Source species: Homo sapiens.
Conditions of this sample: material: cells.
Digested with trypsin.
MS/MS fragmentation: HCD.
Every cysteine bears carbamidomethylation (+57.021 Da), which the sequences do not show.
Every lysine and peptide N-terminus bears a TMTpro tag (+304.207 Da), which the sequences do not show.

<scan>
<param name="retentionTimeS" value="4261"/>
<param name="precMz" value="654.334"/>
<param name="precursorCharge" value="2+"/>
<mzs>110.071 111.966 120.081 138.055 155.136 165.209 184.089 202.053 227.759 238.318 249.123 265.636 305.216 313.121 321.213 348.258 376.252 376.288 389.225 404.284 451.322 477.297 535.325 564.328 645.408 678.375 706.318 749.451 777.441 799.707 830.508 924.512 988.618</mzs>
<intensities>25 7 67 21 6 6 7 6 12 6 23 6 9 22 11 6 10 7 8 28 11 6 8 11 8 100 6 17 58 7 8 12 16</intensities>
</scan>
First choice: ATSNVFAM[+15.9949]F (0.99)
Mods: oxidation on M8 | Chemical formula: C53[13C]7H91N11[15N]2O17S | Monoisotopic mass: 1306.6552 Da | Matched intensity: 61% | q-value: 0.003 | Residues whose order the peaks leave open: M8-F9
Explained peaks: 120.081 imm F, 249.123 y2-CH4SO, 305.216 intact tag, 313.121 y2, 348.258 a1, 376.252 b1, 477.297 b2, 564.328 b3, 678.375 b4, 749.451 a5, 777.441 b5, 924.512 b6